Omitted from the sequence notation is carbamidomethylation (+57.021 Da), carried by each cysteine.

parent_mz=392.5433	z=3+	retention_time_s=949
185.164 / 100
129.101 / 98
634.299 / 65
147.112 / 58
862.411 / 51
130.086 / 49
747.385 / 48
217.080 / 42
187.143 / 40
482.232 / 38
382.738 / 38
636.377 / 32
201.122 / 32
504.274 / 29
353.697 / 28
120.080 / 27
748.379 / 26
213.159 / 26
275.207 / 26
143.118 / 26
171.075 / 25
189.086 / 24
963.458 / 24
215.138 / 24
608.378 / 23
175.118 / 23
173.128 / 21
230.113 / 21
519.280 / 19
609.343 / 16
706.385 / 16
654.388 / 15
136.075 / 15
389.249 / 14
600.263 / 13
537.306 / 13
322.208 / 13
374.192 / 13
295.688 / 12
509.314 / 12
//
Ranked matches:
1. IVTDIDDEKK	99%
Modifications: none; Calculated monoisotopic mass: 1174.6081 Da; Share of listed intensity explained: 59%; Bonds covered: 7 of 9; Protein: Eukaryotic translation initiation factor 2 subunit 1 (eif-2alpha, Q9BKU3); Position in protein: 273-282; Measured neutral mass: 1174.608 Da
Ion assignments:
ion	m/z
y1-H2O	129.10
y1-NH3	130.09
y1	147.11
int. VT-CO	173.13
a2	185.16
int. TD-CO	189.09
int. VT	201.12
b2	213.16
int. TD	217.08
y2	275.21
y6^2	374.19
y8^2	482.23
y4	519.28
y5	634.30
y6	747.39
y7	862.41
y8	963.46

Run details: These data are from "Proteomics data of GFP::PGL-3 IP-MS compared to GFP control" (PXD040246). The sample is from Caenorhabditis elegans. Proteins were proteolysed with trypsin. Data were collected with HCD fragmentation on Orbitrap Exploris 480.